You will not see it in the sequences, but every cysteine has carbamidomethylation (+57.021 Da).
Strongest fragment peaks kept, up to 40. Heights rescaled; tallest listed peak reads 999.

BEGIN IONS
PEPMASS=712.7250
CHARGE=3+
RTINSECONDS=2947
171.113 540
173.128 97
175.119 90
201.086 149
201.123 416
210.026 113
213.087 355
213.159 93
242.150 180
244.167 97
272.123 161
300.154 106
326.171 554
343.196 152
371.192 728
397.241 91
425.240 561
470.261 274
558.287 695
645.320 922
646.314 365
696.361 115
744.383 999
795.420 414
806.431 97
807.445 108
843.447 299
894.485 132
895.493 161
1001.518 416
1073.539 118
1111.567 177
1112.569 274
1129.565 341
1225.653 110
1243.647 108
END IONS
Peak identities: b2 = 171.113, int AE = 201.086, y2-NH3 = 201.123, int PD = 213.087, int IV = 213.159, b3 = 242.150, int AAE = 272.123, int AEV = 300.154, int EVP = 326.171, a4 = 343.196, b4 = 371.192, int VPDI = 425.240, b5 = 470.261, y5 = 558.287, y6 = 645.320, y7 = 744.383, b8 = 795.420, y8 = 843.447, b9 = 894.485, y10 = 1001.518, y12-H2O = 1111.567, y12-NH3 = 1112.569, y12 = 1129.565, y13-NH3 = 1225.653
Proposed peptide: VAAEVPDIVIGAGTVVSPDQAK
Est. probability: 99%
PTMs: none; Molecular formula: C94H158N24O32; Theoretical neutral mass: 2135.1474 Da; Explained intensity: 85%; Cleavages seen: 12 of 21; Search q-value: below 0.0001; Measured neutral mass: 2135.153 Da; Stretches of unproven order: V1-A2, P6-I8, G11-A12, G13-T14, P18-K22

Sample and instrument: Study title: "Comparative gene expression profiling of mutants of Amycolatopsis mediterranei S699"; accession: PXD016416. Derived from Amycolatopsis mediterranei S699. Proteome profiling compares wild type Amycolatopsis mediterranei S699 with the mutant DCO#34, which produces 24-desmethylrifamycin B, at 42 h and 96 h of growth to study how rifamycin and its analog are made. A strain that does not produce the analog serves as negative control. The sample: material: cells. Proteolysis: trypsin. Instrument of acquisition: Q Exactive.